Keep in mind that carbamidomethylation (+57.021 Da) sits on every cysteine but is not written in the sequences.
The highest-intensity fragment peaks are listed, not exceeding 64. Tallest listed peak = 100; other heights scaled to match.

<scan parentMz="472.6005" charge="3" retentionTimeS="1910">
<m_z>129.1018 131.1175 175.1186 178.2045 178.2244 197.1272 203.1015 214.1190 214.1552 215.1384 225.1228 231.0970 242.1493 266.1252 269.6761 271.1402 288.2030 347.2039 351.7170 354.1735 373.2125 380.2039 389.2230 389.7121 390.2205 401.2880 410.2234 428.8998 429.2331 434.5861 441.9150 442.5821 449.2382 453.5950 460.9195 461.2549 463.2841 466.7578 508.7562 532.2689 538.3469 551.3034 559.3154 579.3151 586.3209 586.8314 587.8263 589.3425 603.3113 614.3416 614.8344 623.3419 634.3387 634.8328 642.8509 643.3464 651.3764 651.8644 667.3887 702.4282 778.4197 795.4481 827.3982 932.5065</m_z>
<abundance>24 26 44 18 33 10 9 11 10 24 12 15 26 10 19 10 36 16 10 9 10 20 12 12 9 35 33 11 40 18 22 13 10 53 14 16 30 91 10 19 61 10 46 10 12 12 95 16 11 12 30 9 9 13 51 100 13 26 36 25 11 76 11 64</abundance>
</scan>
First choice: IQK(gg)HQEHILR
Match confidence: almost certain, 99%
Modified residues: a diglycine remnant of ubiquitin on K3
Chemical formula: C61H102N22O17
Monoisotopic mass: 1414.7793 Da
Precursor error: +0.2 ppm
Matched intensity: 52%
Source protein: Transcription intermediary factor 1-beta (TRIM28, Q13263)
Position in protein: 338-347
Taxon: Homo sapiens
Measured neutral mass: 1414.780 Da
Order not fixed by the main ion series: I1-Q2
Assigned peaks:
- 175.1186: y1
- 214.1552: a2
- 225.1228: b2-17
- 242.1493: b2
- 266.1252: int(HQ)
- 269.6761: y4^2
- 288.2030: y2
- 380.2039: int(K(gg)H)
- 389.2230: y6-18^2
- 389.7121: y6-17^2
- 401.2880: y3
- 466.7578: y7^2
- 538.3469: y4
- 579.3151: y8-17^2
- 587.8263: y8^2
- 642.8509: y9-18^2
- 643.3464: y9-17^2
- 667.3887: y5
- 778.4197: y6-17
- 795.4481: y6
- 932.5065: y7

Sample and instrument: Sample source (organism): Homo sapiens. Sample conditions: strain: HEK293T; material: cells; genotype: mysterin wild type overexpression; extract: K-ε-GG ubiquitin remnant peptide enrichment. Protease: trypsin. Instrument: Orbitrap Fusion Lumos, HCD.